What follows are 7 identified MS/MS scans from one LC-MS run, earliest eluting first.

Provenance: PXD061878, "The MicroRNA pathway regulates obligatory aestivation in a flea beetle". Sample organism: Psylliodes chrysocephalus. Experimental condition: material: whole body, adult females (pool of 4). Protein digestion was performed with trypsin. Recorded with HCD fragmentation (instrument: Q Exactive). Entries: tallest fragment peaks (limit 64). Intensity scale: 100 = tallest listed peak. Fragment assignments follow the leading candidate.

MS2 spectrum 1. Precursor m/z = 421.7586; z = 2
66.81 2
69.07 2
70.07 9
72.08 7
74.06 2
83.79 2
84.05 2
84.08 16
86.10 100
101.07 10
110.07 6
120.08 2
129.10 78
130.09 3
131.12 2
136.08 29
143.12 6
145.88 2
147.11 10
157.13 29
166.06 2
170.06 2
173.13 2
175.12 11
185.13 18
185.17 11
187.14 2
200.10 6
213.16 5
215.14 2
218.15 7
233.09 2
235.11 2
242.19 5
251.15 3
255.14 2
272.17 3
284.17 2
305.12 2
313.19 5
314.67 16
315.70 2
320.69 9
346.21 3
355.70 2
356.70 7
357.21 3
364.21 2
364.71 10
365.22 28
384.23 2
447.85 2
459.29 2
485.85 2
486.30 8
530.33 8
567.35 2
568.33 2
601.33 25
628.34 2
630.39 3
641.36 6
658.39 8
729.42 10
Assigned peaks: [(147.11, "y1+"), (218.15, "y2+"), (346.21, "y3+"), (459.29, "y4+"), (530.33, "y5+"), (658.39, "y6+"), (729.42, "y7+"), (365.22, "y7++"), (185.13, "b2+"), (313.19, "b3+"), (384.23, "b4+"), (129.10, "y1-H2O+"), (130.09, "y1-NH3+"), (641.36, "y6-NH3+"), (356.70, "y7-NH3++"), (157.13, "a2+"), (200.10, "internal-AQ"), (84.05, "Imm-Q-NH3"), (84.08, "Imm-K-NH3"), (86.10, "Imm-L/I"), (101.07, "Imm-Q")]
Proposed sequence: IAQALQAK
Match confidence: very high

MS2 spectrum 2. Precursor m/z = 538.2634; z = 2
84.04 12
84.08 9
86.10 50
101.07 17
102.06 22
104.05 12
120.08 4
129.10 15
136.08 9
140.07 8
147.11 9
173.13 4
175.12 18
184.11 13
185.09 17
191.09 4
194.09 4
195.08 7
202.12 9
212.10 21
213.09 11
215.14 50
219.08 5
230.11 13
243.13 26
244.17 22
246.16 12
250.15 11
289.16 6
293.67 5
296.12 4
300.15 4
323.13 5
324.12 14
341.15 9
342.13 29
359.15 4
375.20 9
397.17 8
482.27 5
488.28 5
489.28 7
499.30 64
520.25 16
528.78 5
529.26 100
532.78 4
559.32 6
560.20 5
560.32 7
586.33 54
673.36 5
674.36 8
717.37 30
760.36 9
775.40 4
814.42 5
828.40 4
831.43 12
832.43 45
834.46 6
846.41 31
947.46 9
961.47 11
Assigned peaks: [(175.12, "y1+"), (289.16, "y2+"), (499.30, "y4+"), (250.15, "y4++"), (586.33, "y5+"), (293.67, "y5++"), (717.37, "y6+"), (846.41, "y7+"), (947.46, "y8+"), (230.11, "b2+"), (359.15, "b3+"), (482.27, "y4-NH3+"), (828.40, "y7-H2O+"), (212.10, "b2-H2O+"), (213.09, "b2-NH3+"), (341.15, "b3-H2O+"), (342.13, "b3-NH3+"), (560.20, "b5-NH3+"), (101.07, "a1+"), (202.12, "a2+"), (529.26, "p-H2O++"), (185.09, "internal-SP"), (191.09, "internal-MS-CO"), (219.08, "internal-MS"), (84.04, "Imm-E-H2O"), (86.10, "Imm-L/I"), (102.06, "Imm-E"), (104.05, "Imm-M")]
Proposed sequence: QTEMSPLNR
Match confidence: very high
Probably mixed in: LEGTNAIEAR (2+, m/z 537.29): b2+ 243.13, y2+ 246.16, b3+ 300.15, y3+ 375.20, y4+ 488.28, y5+ 559.32, y6+ 673.36, y8+ 831.43

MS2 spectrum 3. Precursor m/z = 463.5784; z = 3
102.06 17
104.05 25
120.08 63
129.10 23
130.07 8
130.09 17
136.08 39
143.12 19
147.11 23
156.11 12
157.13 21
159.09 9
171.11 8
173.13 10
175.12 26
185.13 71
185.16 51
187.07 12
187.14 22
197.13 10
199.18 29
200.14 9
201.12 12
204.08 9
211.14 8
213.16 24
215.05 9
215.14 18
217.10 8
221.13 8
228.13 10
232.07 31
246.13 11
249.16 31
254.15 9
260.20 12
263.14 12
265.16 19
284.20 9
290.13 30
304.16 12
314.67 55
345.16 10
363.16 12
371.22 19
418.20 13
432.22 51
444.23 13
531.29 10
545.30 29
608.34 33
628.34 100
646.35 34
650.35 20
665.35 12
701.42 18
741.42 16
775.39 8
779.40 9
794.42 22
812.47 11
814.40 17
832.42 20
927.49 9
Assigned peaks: [(175.12, "y1+"), (304.16, "y2+"), (432.22, "y3+"), (545.30, "y4+"), (646.35, "y5+"), (775.39, "y6+"), (832.42, "y7+"), (213.16, "b2+"), (284.20, "b3+"), (444.23, "b4+"), (628.34, "y5-H2O+"), (314.67, "y5-H2O++"), (814.40, "y7-H2O+"), (927.49, "y8-H2O+"), (185.16, "a2+"), (345.16, "internal-IAC(+57.02)"), (102.06, "Imm-E")]
Proposed sequence: VIAC(+57.02)IGETLQER
Match confidence: very high

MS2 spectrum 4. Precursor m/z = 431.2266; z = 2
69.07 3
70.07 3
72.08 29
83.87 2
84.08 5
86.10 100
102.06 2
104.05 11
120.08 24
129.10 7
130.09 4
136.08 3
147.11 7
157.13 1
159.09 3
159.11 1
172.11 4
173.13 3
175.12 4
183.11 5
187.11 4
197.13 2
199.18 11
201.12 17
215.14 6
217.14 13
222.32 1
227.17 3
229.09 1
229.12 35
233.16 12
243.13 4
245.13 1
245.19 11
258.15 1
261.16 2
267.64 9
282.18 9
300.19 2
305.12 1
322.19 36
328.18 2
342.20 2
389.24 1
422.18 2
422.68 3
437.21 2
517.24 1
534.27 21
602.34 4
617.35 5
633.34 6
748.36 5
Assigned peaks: [(175.12, "y1+"), (322.19, "y2+"), (437.21, "y3+"), (534.27, "y4+"), (267.64, "y4++"), (633.34, "y5+"), (748.36, "y6+"), (229.12, "b2+"), (328.18, "b3+"), (517.24, "y4-NH3+"), (201.12, "a2+"), (300.19, "a3+"), (197.13, "internal-VP"), (70.07, "Imm-P"), (72.08, "Imm-V"), (86.10, "Imm-L/I"), (120.08, "Imm-F")]
Proposed sequence: IDVPDFR
Match confidence: very high

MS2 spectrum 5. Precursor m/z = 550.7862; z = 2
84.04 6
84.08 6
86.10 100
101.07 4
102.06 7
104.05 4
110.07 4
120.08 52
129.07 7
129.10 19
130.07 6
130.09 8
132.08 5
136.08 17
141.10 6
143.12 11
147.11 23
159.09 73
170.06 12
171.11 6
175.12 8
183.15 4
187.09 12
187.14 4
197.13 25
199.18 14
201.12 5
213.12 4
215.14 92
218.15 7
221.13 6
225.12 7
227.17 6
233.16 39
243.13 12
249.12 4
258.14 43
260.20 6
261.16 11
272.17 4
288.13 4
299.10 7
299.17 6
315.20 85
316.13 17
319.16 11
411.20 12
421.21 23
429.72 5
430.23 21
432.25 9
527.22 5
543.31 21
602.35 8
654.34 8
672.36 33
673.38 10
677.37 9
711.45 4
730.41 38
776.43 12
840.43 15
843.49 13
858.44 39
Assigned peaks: [(147.11, "y1+"), (218.15, "y2+"), (315.20, "y3+"), (430.23, "y4+"), (543.31, "y5+"), (672.36, "y6+"), (858.44, "y7+"), (429.72, "y7++"), (243.13, "b2+"), (129.10, "y1-H2O+"), (130.09, "y1-NH3+"), (201.12, "y2-NH3+"), (654.34, "y6-H2O+"), (840.43, "y7-H2O+"), (421.21, "y7-NH3++"), (225.12, "b2-H2O+"), (411.20, "b3-H2O+"), (102.06, "a1+"), (215.14, "a2+"), (288.13, "internal-WE-CO"), (316.13, "internal-WE"), (84.04, "Imm-E-H2O"), (84.08, "Imm-K-NH3"), (86.10, "Imm-L/I"), (159.09, "Imm-W")]
Proposed sequence: EIWEIDPAK
Match confidence: very high

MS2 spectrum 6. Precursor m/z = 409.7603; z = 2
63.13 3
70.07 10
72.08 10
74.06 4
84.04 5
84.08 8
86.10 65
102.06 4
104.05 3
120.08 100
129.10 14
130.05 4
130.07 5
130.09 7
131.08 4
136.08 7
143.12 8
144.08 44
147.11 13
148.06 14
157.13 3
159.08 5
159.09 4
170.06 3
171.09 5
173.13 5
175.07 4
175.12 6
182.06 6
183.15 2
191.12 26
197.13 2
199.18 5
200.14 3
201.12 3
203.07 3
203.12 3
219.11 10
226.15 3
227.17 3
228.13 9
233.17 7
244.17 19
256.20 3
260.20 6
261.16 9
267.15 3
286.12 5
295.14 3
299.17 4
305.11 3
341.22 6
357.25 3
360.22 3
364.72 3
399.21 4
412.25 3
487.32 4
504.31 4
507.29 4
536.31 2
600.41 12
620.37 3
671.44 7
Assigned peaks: [(147.11, "y1+"), (260.20, "y2+"), (487.32, "y4+"), (244.17, "y4++"), (600.41, "y5+"), (671.44, "y6+"), (219.11, "b2+"), (129.10, "y1-H2O+"), (130.09, "y1-NH3+"), (191.12, "a2+"), (199.18, "internal-IL-CO"), (200.14, "internal-LN-CO"), (227.17, "internal-IL"), (228.13, "internal-LN"), (299.17, "internal-ALN"), (341.22, "internal-LNI"), (412.25, "internal-ALNI"), (84.08, "Imm-K-NH3"), (86.10, "Imm-L/I"), (120.08, "Imm-F")]
Proposed sequence: FALNILK
Match confidence: high

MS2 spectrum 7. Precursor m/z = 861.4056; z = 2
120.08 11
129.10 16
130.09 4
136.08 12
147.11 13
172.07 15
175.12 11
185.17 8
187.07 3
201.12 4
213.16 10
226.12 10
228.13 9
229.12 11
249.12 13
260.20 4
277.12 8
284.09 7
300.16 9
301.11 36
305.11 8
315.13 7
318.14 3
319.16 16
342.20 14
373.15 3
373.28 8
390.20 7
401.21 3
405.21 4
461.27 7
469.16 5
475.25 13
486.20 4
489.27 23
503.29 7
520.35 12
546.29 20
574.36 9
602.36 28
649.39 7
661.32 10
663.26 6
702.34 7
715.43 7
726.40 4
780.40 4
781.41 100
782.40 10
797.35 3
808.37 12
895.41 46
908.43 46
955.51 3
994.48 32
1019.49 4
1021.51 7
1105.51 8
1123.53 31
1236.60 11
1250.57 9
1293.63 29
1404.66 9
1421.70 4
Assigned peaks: [(147.11, "y1+"), (319.16, "y3+"), (475.25, "y5+"), (546.29, "y6+"), (661.32, "y7+"), (895.41, "y9+"), (994.48, "y10+"), (1123.53, "y11+"), (1236.60, "y12+"), (1293.63, "y13+"), (1421.70, "y14+"), (172.07, "b2+"), (301.11, "b3+"), (486.20, "b5+"), (129.10, "y1-H2O+"), (130.09, "y1-NH3+"), (401.21, "y4-NH3+"), (1105.51, "y11-H2O+"), (1404.66, "y14-NH3+"), (702.34, "y14-H2O++"), (284.09, "b3-NH3+"), (187.07, "internal-GE"), (201.12, "internal-EV-CO"), (228.13, "internal-AGV"), (229.12, "internal-EV"), (300.16, "internal-GLE"), (315.13, "internal-GEQ"), (342.20, "internal-LEV"), (120.08, "Imm-F")]
Proposed sequence: NGEQGLEVSFDAGVGDK
Match confidence: very high